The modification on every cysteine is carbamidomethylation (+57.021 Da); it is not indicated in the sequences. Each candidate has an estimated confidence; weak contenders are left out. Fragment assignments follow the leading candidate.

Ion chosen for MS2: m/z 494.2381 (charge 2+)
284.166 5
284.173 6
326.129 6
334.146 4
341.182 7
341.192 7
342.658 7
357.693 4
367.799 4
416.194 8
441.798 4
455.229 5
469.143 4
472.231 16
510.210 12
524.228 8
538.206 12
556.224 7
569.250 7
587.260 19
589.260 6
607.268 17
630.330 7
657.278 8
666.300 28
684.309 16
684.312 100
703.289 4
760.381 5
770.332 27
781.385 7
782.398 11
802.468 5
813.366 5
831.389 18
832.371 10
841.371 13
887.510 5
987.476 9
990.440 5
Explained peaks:
- 284.17: y2 +HK
- 341.19: y3 +G
- 472.23: y4 +M
- 587.26: y5 +D
- 684.31: y6 +P
- 342.66: y6++
- 831.39: y7 +F
- 416.19: y7++
- 841.37: b8
- 569.25: y5-H2O
- 666.30: y6-H2O
- 334.15: y6-NH3++
- 813.37: y7-H2O
- 987.48: p
- 326.13: int(MGH)
- 538.21: int(PDMGH)
Putative peptide: GVFPDMGHK [99%]
Calculated mass: 986.4644 Da; Precursor mass error: -2.8 ppm; Bond coverage: 7 of 8; Source protein: Phosphinothricin N-acetyltransferase (CCNA_00984, A0A0H3C6W1); Species: Caulobacter vibrioides; Measured neutral mass: 986.462 Da

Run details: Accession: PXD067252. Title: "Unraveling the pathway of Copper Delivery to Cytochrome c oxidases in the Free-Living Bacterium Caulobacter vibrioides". Sample species: Caulobacter vibrioides NA1000. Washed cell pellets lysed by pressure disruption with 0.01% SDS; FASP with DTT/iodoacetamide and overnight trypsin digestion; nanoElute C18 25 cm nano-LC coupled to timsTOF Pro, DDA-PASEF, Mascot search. Proteins were subjected to digestion with trypsin. Recorded on timsTOF Pro.